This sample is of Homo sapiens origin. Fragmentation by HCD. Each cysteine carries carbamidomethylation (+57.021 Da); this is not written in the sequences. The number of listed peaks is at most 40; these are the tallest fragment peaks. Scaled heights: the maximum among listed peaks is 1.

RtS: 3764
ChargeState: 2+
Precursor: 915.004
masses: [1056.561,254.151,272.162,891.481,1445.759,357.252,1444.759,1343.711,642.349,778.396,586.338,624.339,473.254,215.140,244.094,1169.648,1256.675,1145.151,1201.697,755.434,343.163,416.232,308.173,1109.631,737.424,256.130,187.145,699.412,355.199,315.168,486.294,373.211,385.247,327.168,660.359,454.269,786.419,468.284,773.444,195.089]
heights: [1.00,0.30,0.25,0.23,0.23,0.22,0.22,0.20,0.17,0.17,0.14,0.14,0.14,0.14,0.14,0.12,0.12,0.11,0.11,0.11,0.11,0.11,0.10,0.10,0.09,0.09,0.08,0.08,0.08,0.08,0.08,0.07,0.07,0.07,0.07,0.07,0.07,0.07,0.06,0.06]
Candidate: LTGLTSSIPEMILGHLF (0.99)
Modifications: none; Monoisotopic mass: 1827.9805 Da; Explained intensity: 70%; Backbone bonds with an ion: 10 of 16; Protein: Protein NDRG2 (NDRG2, Q9UN36); Position in protein: 186-202; Species: Homo sapiens; Observed mass: 1827.993 Da; Residues whose order the peaks leave open: L1-T2, P9-I12, H15-F17
Peak labels: 187.145 is a2+ | 195.089 is internal GH | 215.140 is b2+ | 254.151 is b3-H2O+ | 272.162 is b3+ | 308.173 is internal LGH | 357.252 is a4+ | 373.211 is internal TGLT | 385.247 is b4+ | 416.232 is y3+ | 468.284 is b5-H2O+ | 473.254 is y4+ | 486.294 is b5+ | 586.338 is y5+ | 642.349 is b7-H2O+ | 660.359 is b7+ | 755.434 is b8-H2O+ | 773.444 is b8+ | 1056.561 is y9+ | 1169.648 is y10+ | 1256.675 is y11+ | 1343.711 is y12+ | 1444.759 is y13+ | 1445.759 is y13+ 13C